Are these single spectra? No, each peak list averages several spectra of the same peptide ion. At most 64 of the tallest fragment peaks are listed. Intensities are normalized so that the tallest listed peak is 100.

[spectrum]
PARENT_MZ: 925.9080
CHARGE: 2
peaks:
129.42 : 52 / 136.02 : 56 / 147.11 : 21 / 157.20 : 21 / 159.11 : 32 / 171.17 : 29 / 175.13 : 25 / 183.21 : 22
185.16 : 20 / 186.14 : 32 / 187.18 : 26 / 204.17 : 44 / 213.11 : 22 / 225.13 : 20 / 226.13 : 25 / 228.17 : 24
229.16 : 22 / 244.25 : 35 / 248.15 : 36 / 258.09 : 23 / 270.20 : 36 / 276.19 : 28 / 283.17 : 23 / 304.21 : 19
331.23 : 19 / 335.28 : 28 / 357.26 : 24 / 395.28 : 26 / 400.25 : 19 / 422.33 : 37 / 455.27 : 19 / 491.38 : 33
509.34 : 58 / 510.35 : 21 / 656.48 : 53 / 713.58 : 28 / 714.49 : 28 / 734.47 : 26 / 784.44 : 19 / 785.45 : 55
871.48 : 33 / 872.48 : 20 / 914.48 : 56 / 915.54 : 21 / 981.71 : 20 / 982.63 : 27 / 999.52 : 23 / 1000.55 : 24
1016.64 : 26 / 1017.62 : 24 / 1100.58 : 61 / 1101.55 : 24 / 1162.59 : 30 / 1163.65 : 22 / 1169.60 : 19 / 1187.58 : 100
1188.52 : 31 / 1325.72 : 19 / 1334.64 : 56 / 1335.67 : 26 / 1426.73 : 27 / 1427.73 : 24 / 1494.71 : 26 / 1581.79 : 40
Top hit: LGVSC[Carbamidomethyl]FSWEEFSSMGK 99%
Modified residues: carbamidomethylation on C5
Theoretical neutral mass: 1849.8015 Da
Cleavages seen: 14 of 15
Explained peaks: {"147.11": "y(1)", "204.17": "y(2)", "335.28": "y(3)", "422.33": "y(4)", "509.34": "y(5)", "656.48": "y(6)", "785.45": "y(7)", "914.48": "y(8)", "1100.58": "y(9)", "1187.58": "y(10)", "1334.64": "y(11)", "1494.71": "y(12)", "1581.79": "y(13)", "171.17": "b(2)", "270.20": "b(3)", "357.26": "b(4)", "186.14": "y(2)-H2O", "1169.60": "y(10)-H2O", "159.11": "imm W", "510.35": "y(5) 13C", "915.54": "y(8) 13C", "1101.55": "y(9) 13C", "1188.52": "y(10) 13C", "1335.67": "y(11) 13C"}

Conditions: Derived from Zea mays. Fragmentation: HCD. Fragments were measured at unit resolution, so match them within 0.5 m/z.